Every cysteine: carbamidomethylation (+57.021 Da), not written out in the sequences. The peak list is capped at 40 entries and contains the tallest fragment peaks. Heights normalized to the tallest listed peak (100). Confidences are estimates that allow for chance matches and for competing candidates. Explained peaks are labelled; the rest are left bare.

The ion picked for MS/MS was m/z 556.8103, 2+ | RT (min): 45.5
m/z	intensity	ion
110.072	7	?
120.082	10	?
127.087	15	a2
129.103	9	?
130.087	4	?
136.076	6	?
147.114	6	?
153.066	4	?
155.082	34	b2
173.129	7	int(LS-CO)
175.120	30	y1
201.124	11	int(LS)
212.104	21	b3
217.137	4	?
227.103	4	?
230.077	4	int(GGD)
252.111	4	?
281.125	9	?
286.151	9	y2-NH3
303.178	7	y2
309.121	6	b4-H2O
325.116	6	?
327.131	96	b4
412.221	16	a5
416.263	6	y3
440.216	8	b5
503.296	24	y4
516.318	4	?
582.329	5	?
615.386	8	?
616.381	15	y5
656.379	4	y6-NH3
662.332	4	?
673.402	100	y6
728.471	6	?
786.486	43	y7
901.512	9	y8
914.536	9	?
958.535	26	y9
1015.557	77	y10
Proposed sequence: PGGDIGLSLQR, almost certain, 99%
PTMs: none | Calculated mass: 1111.5986 Da | Precursor error: +6.7 ppm | Cleavages seen: 10 of 10 | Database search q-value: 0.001 | Source protein: Interferon regulatory factor 1 (IRF1, P10914) | Measured neutral mass: 1111.606 Da

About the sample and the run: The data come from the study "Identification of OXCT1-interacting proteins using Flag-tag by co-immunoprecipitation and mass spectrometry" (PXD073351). Sample species: Homo sapiens. The study asks how the ketone body enzyme OXCT1, which enters the nucleus after glucose deprivation, acts in liver cancer cells and affects immunotherapy response. Flag-tagged OXCT1 or empty vector was expressed in Huh7 cells with or without glucose deprivation, and interacting proteins were identified by Flag immunoprecipitation and mass spectrometry. Experimental condition: strain: Huh7; material: cells; extract: Flag immunoprecipitate, in-gel trypsin digest. Protease for the digest: trypsin. Run on Q Exactive HF-X, fragmented with HCD.